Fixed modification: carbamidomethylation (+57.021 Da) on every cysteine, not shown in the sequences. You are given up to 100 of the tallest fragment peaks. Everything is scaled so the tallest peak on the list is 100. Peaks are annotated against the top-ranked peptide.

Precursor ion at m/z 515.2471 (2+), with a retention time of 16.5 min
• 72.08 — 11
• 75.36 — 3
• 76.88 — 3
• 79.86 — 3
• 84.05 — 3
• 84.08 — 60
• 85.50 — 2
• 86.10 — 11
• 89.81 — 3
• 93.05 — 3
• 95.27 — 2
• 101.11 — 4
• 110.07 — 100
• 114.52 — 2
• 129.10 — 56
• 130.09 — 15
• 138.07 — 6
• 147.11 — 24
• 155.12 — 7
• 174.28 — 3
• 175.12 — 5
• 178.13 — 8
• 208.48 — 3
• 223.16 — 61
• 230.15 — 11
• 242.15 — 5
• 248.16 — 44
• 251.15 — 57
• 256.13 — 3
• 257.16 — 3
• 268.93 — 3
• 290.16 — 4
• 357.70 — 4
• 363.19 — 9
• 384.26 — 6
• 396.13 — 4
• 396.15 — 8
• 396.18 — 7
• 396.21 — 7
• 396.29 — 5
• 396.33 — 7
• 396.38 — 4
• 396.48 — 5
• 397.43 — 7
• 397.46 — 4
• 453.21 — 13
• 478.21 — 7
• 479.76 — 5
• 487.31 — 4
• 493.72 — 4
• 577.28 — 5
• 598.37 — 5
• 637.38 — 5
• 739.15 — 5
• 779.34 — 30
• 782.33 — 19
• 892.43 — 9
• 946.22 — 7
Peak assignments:
| m/z | ion |
|---|---|
| 72.08 | immonium V |
| 84.08 | immonium K-NH3 |
| 86.10 | immonium L/I |
| 101.11 | immonium K |
| 110.07 | immonium H |
| 129.10 | y1-H2O |
| 130.09 | y1-NH3 |
| 147.11 | y1 |
| 223.16 | a2 |
| 230.15 | y2-H2O |
| 248.16 | y2 |
| 251.15 | b2 |
| 363.19 | y3 |
| 453.21 | b4 |
| 478.21 | y4 |
| 577.28 | y5 |
| 779.34 | y7 |
| 782.33 | b7 |
| 892.43 | y8 |
Sequences that fit:
#1 HLSDVDDTK (99%)
PTMs: none
Monoisotopic mass: 1028.4775 Da
Share of listed intensity explained: 76%
Source protein: DUF1858 domain-containing protein (FUT82_08660, A0A0B7GPE6)
Residues the ladder does not order: S3-D4

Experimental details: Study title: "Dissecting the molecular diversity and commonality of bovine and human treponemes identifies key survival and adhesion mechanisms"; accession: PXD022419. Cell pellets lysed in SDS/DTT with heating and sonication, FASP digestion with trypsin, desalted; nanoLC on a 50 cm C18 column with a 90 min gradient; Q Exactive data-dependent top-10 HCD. Recorded for this sample: organism: Treponema phagedenis; material: cell pellet. Digestion was done with trypsin. The measurements were made on Q Exactive.